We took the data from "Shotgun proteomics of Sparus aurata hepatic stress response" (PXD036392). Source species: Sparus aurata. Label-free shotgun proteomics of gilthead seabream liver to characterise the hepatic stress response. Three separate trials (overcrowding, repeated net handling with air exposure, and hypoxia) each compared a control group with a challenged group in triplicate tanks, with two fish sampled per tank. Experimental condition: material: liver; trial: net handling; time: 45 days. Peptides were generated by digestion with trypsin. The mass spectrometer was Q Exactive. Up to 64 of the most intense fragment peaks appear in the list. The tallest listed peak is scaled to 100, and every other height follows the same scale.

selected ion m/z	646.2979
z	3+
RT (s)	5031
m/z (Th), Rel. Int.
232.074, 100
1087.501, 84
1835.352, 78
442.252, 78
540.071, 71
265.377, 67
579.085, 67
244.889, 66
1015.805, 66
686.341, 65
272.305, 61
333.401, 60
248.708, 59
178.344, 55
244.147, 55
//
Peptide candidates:
* AC[+57.0215]VNEYLSWQHM[+15.9949]NLR, probability 0.60
Neutral mass: 1935.872 Da
Ions assigned:
y5: 686.341
y8: 1087.501
b2: 232.074